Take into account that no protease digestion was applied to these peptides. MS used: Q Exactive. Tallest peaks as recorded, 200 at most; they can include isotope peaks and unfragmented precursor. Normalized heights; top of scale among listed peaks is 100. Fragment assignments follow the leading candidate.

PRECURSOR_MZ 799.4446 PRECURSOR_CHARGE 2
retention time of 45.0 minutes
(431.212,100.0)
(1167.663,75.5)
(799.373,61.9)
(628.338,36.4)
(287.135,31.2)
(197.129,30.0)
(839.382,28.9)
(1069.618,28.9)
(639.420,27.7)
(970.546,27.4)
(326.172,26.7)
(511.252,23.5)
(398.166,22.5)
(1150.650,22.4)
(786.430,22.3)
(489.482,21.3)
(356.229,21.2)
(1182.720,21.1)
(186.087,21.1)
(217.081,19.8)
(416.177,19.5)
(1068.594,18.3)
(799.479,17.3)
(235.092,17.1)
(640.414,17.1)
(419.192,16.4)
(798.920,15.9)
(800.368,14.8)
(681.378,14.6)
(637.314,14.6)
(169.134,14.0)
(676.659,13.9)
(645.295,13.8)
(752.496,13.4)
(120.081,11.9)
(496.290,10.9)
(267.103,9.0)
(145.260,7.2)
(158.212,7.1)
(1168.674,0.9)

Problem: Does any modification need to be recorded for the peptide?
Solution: No, none to report.

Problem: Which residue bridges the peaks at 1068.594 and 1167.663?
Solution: The separation is 99.069, consistent with valine (V) at residue mass 99.068.

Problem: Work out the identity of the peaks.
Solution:
235.092,y2
431.212,y4
786.430,y7
970.546,y9
1069.618,y10
1182.720,y11
416.177,b4
628.338,b6
1068.594,b10
1167.663,b11
217.081,y2-H2O
398.166,b4-H2O
511.252,b5-H2O
1150.650,b11-NH3
169.134,internal-VP-CO
186.087,internal-GQ
197.129,internal-VP
287.135,internal-TGQ
326.172,internal-PVE
356.229,internal-KQV
1168.674,b11 isotope

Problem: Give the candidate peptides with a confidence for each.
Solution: ETGQIVAIKQVPVES - 99%

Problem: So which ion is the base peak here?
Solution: You are looking at y4 at m/z 431.212, which corresponds to the last 4 residues (PVES), charge 1+.

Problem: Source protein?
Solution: Serine/threonine-protein kinase 4 (STK4, Q13043), residues 51 to 65.